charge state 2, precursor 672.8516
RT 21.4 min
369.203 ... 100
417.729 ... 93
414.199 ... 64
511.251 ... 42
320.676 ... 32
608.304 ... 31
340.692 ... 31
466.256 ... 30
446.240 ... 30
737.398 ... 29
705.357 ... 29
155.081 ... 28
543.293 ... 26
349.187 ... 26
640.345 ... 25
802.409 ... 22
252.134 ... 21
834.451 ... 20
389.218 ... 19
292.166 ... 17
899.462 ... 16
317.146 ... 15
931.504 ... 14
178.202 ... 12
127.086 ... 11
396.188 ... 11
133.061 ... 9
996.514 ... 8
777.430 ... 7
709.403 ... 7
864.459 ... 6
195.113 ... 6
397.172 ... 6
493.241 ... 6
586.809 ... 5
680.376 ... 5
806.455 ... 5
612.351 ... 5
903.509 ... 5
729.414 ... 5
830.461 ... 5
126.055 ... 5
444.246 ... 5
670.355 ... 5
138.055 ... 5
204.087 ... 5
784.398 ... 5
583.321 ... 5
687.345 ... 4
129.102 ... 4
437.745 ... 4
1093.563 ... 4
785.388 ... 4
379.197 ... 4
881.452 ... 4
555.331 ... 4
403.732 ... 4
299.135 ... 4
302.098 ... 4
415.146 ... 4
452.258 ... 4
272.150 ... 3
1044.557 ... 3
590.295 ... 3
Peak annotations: 414.199 (y4) | 511.251 (y5) | 608.304 (y6) | 446.240 (b5) | 737.398 (b8) | 705.357 (y7) | 155.081 (b2) | 543.293 (b6) | 349.187 (b4) | 640.345 (b7) | 802.409 (y8) | 252.134 (b3) | 834.451 (b9) | 389.218 (internal-PPPP) | 292.166 (internal-PPP) | 899.462 (y9) | 317.146 (y3) | 931.504 (b10) | 127.086 (a2) | 396.188 (y4-H2O) | 133.061 (y1) | 996.514 (y10) | 709.403 (a8) | 195.113 (internal-PP) | 397.172 (y4-NH3) | 493.241 (y5-H2O) | 806.455 (a9) | 612.351 (a7) | 903.509 (a10) | 784.398 (y8-H2O) | 583.321 (internal-PPPPPP) | 687.345 (y7-H2O) | 1093.563 (y11) | 785.388 (y8-NH3) | 379.197 (internal-PPPS) | 881.452 (y9-H2O) | 299.135 (y3-H2O) | 590.295 (y6-H2O)
Likeliest peptide: GPPPPPPPPPPPSN - strong, 95%
PTMs: none
Calculated monoisotopic mass: 1343.6874 Da
Error: +0.9 ppm
Matched intensity: 60%
From protein: Mg-protoporphyrin IX chelatase (LOC112292484, A9SD10)
Position in protein: 426-439
Organism: Physcomitrium patens

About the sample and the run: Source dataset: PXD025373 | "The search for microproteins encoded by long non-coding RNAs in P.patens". The specimen is from Physcomitrium patens. Recorded for this sample: material: gametophore; extract: endogenous peptides. Digestion enzyme: none used. Acquired on Q Exactive HF with HCD.